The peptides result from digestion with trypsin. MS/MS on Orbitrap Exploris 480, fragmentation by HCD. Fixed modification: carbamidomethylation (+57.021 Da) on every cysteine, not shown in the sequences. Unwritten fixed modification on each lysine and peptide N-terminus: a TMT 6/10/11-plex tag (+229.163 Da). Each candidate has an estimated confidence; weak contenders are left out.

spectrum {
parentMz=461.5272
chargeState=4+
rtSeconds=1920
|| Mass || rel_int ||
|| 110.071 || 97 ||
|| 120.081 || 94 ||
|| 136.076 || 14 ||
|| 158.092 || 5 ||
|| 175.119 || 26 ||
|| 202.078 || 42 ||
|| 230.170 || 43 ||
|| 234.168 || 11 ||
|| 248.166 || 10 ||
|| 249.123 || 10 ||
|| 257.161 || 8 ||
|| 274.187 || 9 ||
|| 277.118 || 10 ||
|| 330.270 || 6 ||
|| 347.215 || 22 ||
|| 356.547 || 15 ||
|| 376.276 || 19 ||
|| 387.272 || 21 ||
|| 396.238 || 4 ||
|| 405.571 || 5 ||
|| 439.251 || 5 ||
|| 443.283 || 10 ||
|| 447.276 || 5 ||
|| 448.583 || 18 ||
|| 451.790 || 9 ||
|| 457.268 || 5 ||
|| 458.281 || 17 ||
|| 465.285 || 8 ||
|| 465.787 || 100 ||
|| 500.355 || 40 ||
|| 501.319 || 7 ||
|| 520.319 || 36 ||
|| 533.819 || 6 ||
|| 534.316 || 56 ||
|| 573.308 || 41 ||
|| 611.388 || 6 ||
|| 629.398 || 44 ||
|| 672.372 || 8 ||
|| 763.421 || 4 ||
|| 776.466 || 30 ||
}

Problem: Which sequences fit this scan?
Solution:
  IDDKHFEIIVR	0.99

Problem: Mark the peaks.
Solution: 175.119 y1; 274.187 y2; 387.272 y3; 500.355 y4; 629.398 y5; 776.466 y6; 457.268 y7(2+); 458.281 b2; 573.308 b3; 465.787 b4(2+); 534.316 b5(2+); 356.547 b5(3+); 405.571 b6(3+); 672.372 b7(2+); 448.583 b7(3+); 158.092 y1-NH3; 257.161 y2-NH3; 611.388 y5-H2O; 249.123 FE-CO internal; 277.118 FE internal; 110.071 imm H; 120.081 imm F; 230.170 tag ion

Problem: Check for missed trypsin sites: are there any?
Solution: Yes, 1: after K4.

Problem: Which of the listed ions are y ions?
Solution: y1, y2, y3, y4, y5, y6 and y7.

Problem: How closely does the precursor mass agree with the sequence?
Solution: Calculated m/z 461.5265 implies an error of +1.5 ppm.

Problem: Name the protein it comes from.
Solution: DNA-directed RNA polymerase subunit beta' (rpoC, A0A1Z3W9B4, Chryseobacterium indologenes), residues 1247 to 1257 (other genes whose proteins hold it: 1).